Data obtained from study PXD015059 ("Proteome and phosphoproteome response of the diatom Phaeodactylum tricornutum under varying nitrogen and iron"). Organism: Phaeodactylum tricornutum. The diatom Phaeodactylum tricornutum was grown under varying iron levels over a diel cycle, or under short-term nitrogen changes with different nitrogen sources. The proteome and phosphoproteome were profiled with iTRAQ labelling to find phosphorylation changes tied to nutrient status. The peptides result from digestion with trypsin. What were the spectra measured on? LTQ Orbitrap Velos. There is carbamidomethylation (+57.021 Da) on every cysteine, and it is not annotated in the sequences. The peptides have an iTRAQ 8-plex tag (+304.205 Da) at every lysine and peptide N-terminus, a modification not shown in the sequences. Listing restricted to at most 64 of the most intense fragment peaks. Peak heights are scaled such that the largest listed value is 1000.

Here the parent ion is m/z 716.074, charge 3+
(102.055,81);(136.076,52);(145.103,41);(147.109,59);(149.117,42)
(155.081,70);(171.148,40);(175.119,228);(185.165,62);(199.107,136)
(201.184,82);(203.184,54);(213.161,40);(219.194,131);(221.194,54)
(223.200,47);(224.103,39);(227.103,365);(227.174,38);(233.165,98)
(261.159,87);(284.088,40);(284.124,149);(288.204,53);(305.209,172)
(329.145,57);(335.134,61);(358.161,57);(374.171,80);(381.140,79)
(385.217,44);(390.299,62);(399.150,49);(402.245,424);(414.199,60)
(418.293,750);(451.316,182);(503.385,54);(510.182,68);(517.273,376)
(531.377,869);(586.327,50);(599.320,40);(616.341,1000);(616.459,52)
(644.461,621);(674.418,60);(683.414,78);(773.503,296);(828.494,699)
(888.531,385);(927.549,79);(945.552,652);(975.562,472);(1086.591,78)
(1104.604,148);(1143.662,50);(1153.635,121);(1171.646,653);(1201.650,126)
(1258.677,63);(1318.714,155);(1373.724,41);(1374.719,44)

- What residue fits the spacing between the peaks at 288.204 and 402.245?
  A residue mass of 114.043, that of asparagine (N), matches the observed gap of 114.041.

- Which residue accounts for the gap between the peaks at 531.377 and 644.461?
  Measured gap 113.084 versus residue mass 113.084: a match to leucine or isoleucine (L/I).

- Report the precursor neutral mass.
  2145.200 Da, where the mass equals 3 times (m/z − 1.00728).

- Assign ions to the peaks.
    175.119 y1
  288.204 y2
  402.245 y3
  517.273 y4
  616.341 y5
  828.494 y7
  975.562 y8
  1104.604 y9
  1201.650 y10
  1258.677 y11
  1373.724 y12
  418.293 b1
  531.377 b2
  644.461 b3
  773.503 b4
  888.531 b5
  945.552 b6
  1171.646 b8
  1318.714 b9
  385.217 y3-NH3
  599.320 y5-NH3
  1086.591 y9-H2O
  927.549 b6-H2O
  1153.635 b8-H2O
  390.299 a1
  503.385 a2
  616.459 a3
  155.081 int. GP
  185.165 int. LV-CO
  199.107 int. PE-CO
  213.161 int. LV
  227.103 int. PE
  227.174 int. LI
  233.165 int. FL-CO
  261.159 int. FL
  284.124 int. GPE
  329.145 int. VDN
  358.161 int. IED
  374.171 int. PEF
  399.150 int. EDGP
  102.055 immonium E
  1374.719 y12 isotope

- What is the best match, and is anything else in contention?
  ILIEDGPEFLVVDNIR (prob. 99%)

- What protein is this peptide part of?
  RNA helicase (PHATRDRAFT_47384, B7G370), residues 301 to 316.